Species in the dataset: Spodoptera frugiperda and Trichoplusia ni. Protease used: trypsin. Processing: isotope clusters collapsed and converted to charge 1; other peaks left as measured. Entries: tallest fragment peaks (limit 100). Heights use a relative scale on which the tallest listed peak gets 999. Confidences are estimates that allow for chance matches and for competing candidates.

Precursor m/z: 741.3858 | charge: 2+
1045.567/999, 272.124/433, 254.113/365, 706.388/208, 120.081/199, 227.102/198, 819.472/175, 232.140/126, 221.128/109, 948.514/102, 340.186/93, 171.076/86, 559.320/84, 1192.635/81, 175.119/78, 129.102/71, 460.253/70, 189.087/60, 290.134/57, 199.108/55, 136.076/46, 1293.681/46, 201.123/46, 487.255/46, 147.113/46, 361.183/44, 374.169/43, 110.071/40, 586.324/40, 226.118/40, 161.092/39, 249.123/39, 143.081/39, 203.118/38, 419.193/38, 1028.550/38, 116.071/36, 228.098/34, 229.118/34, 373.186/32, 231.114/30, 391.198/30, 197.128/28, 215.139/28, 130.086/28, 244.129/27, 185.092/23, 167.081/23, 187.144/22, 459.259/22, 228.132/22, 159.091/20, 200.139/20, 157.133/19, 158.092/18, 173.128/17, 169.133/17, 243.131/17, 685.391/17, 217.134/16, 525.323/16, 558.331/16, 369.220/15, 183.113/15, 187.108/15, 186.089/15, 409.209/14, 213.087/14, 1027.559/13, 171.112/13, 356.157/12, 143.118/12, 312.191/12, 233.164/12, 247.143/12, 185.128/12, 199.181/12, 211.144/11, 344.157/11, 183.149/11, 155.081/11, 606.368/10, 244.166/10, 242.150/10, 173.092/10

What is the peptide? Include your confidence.
STTFPEIFVVEGR
Confidence in the match: 0.99

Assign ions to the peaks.
175.119  y1
232.140  y2
361.183  y3
460.253  y4
559.320  y5
706.388  y6
819.472  y7
948.514  y8
1045.567  y9
1192.635  y10
1293.681  y11
189.087  b2
290.134  b3
158.092  y1-NH3
344.157  y3-NH3
1027.559  y9-H2O
1028.550  y9-NH3
171.076  b2-H2O
272.124  b3-H2O
419.193  b4-H2O
161.092  a2
199.108  internal PE-CO
201.123  internal VE-CO
221.128  internal TF-CO
227.102  internal PE
229.118  internal VE
231.114  internal TF-H2O
247.143  internal FV
249.123  internal TF
340.186  internal PEI
374.169  internal FPE
487.255  internal FPEI
586.324  internal PEIFV
685.391  internal PEIFVV
120.081  immonium F

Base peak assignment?
Peak m/z 1045.567 -> y9: the last 9 residues (PEIFVVEGR), charge 1+.

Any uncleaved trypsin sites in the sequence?
No site was missed.

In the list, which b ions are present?
b2 and b3.